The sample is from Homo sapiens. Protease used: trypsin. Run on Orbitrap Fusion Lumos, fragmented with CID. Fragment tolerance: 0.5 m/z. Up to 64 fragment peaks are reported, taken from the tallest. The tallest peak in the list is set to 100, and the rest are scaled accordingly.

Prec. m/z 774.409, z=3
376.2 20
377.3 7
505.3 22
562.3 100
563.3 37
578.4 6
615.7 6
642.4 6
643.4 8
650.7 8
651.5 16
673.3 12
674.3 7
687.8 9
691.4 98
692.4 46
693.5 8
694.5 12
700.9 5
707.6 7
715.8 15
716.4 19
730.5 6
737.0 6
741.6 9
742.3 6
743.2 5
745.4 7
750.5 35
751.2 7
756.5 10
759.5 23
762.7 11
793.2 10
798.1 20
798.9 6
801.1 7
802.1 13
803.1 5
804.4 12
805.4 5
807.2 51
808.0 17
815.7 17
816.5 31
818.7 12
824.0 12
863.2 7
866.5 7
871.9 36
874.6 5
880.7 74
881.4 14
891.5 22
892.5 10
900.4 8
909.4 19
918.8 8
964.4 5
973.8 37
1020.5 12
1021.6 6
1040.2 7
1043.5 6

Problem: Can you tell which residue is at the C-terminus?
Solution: Lysine, i.e. K.

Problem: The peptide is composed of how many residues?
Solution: It has 16 residues.

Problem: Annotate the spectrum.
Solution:
y1+ +K[+229.1629]: 376.2
y2+ +E: 505.3
y3+ +G: 562.3
y4+ +E: 691.4
y5+ +I: 804.4
y6+ +S: 891.5
y7+ +E: 1020.5
y10++ +K[+229.1629]EE: 818.7
y12++ +SL: 918.8
y14++ +EN: 1040.2
b7+: 1043.5
b9++ +EE: 651.5
b10++ +E: 715.8
b11++ +S: 759.5
b13++ +IE: 880.7
b15++ +GE: 973.8
b9-H2O++: 642.4
b11-H2O++: 750.5
b14++ or y12-H2O++: 909.4
y1+ iso1: 377.3
y3+ iso1: 563.3
y4+ iso1: 692.4
y5+ iso1: 805.4
y6+ iso1: 892.5
y7+ iso1: 1021.6

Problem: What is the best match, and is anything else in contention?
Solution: IEENSLK[+229.1629]EEESIEGEK[+229.1629] (confident)

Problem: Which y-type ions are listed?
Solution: y1, y2, y3, y4, y5, y6, y7, y10, y12 and y14.